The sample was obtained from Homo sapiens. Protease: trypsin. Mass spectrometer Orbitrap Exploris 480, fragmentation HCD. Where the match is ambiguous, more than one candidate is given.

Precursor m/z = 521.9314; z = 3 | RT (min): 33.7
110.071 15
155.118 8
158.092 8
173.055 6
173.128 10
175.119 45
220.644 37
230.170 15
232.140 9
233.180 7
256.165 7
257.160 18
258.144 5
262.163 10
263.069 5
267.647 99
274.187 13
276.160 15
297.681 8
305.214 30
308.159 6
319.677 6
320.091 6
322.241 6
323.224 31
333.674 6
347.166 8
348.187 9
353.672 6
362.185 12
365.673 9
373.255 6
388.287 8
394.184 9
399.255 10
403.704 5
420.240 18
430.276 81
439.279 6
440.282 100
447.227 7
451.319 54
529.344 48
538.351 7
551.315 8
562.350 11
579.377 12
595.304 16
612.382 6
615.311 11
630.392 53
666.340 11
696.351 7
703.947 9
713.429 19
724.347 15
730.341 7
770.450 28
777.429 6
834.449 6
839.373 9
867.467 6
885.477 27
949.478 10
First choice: (tmtpro)-YM(ox)DGM(ox)TVGVVR (99%)
Formula: C60[13C]7H111N15[15N]2O21S2; Monoisotopic mass: 1562.7757 Da; Precursor error: -2.2 ppm; Explained intensity: 50%; Bond coverage: 9 of 10; Precursor neutral mass: 1562.772 Da; Stretches of unproven order: Y1-M2
Explained peaks: 175.119 y1; 274.187 y2; 373.255 y3; 430.276 y4; 529.344 y5; 630.392 y6; 777.429 y7; 834.449 y8; 949.478 y9; 615.311 b2; 730.341 b3; 158.092 y1-NH3; 257.160 y2-NH3; 612.382 y6-H2O; 713.429 y7-CH4SO; 770.450 y8-CH4SO; 885.477 y9-CH4SO; 551.315 b2-CH4SO; 666.340 b3-CH4SO; 440.282 a1; 256.165 internal VGV; 258.144 internal TVG; 320.091 internal M(ox)DG; 305.214 tag ion